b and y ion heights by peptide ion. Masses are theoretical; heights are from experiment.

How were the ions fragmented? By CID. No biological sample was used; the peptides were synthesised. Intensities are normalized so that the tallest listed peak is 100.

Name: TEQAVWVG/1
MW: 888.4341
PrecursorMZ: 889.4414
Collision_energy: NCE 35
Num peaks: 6
359.16 3 b3
430.19 4 b4
529.26 24 b5
659.35 3 y6
715.34 50 b6
814.41 100 b7

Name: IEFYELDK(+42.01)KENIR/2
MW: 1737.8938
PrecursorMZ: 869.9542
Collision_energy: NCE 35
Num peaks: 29
288.20 3 y2
390.20 7 b3
402.25 14 y3
415.25 1 y6(2+)
472.76 2 y7(2+)
529.30 4 y8(2+)
531.29 28 y4
553.27 6 b4
593.82 7 y9(2+)
659.38 30 y5
669.33 2 b10(2+)
675.36 21 y10(2+)
682.31 11 b5
748.89 100 y11(2+)
782.90 2 b12(2+)
795.39 7 b6
813.41 12 y12(2+)
829.49 64 y6
910.42 10 b7
944.52 49 y7
1057.60 48 y8
1080.52 8 b8
1186.64 36 y9
1208.62 3 b9
1337.66 10 b10
1349.71 15 y10
1451.71 4 b11
1496.77 9 y11
1564.79 7 b12

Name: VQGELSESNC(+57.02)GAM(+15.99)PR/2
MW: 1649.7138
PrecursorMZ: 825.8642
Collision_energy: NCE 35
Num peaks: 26
272.17 37 y2
285.16 3 b3
411.17 8 y7(2+)
414.20 10 b4
419.21 40 y3
490.24 7 y4
527.28 12 b5
547.27 29 y5
562.73 1 y10(2+)
614.31 7 b6
619.27 3 y11(2+)
707.30 36 y6
712.30 37 y13(2+)
743.36 20 b7
776.33 16 y14(2+)
908.37 84 y8
944.43 10 b9
1037.41 50 y9
1104.46 11 b10
1124.45 100 y10
1161.48 4 b11
1232.52 22 b12
1237.53 43 y11
1366.57 3 y12
1379.56 41 b13
1423.59 42 y13

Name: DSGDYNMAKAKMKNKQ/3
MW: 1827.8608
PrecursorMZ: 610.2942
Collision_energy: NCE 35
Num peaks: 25
203.07 4 b2
260.09 1 b3
324.68 1 y5(2+)
375.11 4 b4
389.21 2 y3
424.24 2 y7(2+)
488.29 3 y8(2+)
517.31 3 y4
523.81 7 y9(2+)
589.33 9 y10(2+)
591.27 2 b11(2+)
646.35 22 y11(2+)
648.35 8 y5
656.79 2 b12(2+)
720.83 3 b13(2+)
727.88 49 y12(2+)
776.44 6 y6
777.86 5 b14(2+)
783.26 2 b7
785.40 21 y13(2+)
813.91 100 y14(2+)
841.90 32 b15(2+)
847.48 2 y7
857.42 3 y15(2+)
1053.43 1 b10

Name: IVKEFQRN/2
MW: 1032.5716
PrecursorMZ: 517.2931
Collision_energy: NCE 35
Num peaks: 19
213.16 7 b2
235.65 1 b4(2+)
282.65 1 y4(2+)
289.16 4 y2
341.25 3 b3
347.17 1 y5(2+)
373.22 4 b6(2+)
411.22 100 y6(2+)
417.22 9 y3
451.27 23 b7(2+)
460.75 49 y7(2+)
470.30 18 b4
564.29 27 y4
617.37 5 b5
693.33 39 y5
745.42 5 b6
821.43 29 y6
901.53 6 b7
920.49 1 y7

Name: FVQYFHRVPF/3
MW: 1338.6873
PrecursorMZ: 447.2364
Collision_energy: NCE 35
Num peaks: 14
247.14 16 b2
263.14 6 y2
328.19 2 y5(2+)
375.20 2 b3
401.72 1 y6(2+)
483.25 13 y7(2+)
518.31 2 y4
538.27 30 b4
539.29 76 b8(2+)
547.28 100 y8(2+)
587.81 1 b9(2+)
596.82 35 y9(2+)
655.37 2 y5
802.44 1 y6

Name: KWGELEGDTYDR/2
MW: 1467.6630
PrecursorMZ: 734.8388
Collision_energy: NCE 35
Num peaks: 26
315.18 3 b2
372.20 1 b3
453.21 2 y3
458.21 2 b8(2+)
484.72 2 y8(2+)
501.25 5 b4
508.74 2 b9(2+)
549.24 1 y9(2+)
554.26 27 y4
577.75 6 y10(2+)
590.27 3 b10(2+)
614.33 6 b5
647.78 3 b11(2+)
669.28 3 y5
670.79 43 y11(2+)
726.31 100 y6
743.37 3 b6
800.39 3 b7
855.35 20 y7
915.42 20 b8
968.43 22 y8
1097.47 5 y9
1154.50 44 y10
1179.53 2 b10
1294.56 15 b11
1340.58 47 y11

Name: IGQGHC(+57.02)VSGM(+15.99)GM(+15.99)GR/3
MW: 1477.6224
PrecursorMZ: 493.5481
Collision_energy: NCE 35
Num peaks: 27
171.11 5 b2
190.09 1 y3(2+)
232.14 6 y2
292.12 7 y5(2+)
299.17 2 b3
320.63 8 y6(2+)
364.15 17 y7(2+)
376.68 9 b7(2+)
379.18 4 y3
413.68 6 y8(2+)
420.20 10 b8(2+)
436.20 21 y4
448.71 16 b9(2+)
493.25 2 b5
522.22 7 b10(2+)
550.73 2 b11(2+)
562.23 4 y10(2+)
583.23 7 y5
590.74 25 y11(2+)
640.25 22 y6
653.28 3 b6
654.77 25 y12(2+)
683.28 100 y13(2+)
727.29 23 y7
752.35 12 b7
839.38 9 b8
896.40 3 b9

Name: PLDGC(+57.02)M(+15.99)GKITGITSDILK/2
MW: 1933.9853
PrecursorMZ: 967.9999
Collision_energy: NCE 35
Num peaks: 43
326.17 6 b3
373.28 16 y3
383.19 4 b4
488.31 8 y4
494.73 2 b9(2+)
530.82 6 y10(2+)
543.22 6 b5
573.77 4 b11(2+)
575.34 16 y5
594.86 4 y11(2+)
630.31 6 b12(2+)
676.39 39 y6
680.83 2 b13(2+)
690.26 10 b6
696.89 6 y13(2+)
724.35 2 b14(2+)
747.28 4 b7
776.91 4 y14(2+)
781.86 45 b15(2+)
789.47 12 y7
805.42 100 y15(2+)
838.41 35 b16(2+)
846.49 43 y8
862.93 47 y16(2+)
875.38 39 b8
894.95 27 b17(2+)
919.47 14 y17(2+)
947.54 63 y9
988.46 20 b9
1060.62 47 y10
1089.51 18 b10
1146.53 10 b11
1188.72 12 y11
1245.74 29 y12
1259.61 35 b12
1360.66 8 b13
1392.78 12 y13
1447.69 8 b14
1562.72 27 b15
1609.83 6 y15
1675.80 10 b16
1724.86 8 y16
1788.89 4 b17

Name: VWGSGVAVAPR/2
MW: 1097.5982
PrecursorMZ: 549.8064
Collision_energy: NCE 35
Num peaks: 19
175.12 10 y1
257.16 1 y5(2+)
272.17 21 y2
286.15 43 b2
343.21 62 y3
407.23 3 y9(2+)
430.21 8 b4
442.28 22 y4
487.23 11 b5
500.27 20 y10(2+)
513.31 53 y5
586.30 27 b6
612.38 11 y6
657.34 17 b7
669.40 18 y7
756.44 39 y8
813.46 100 y9
827.44 12 b9
924.49 3 b10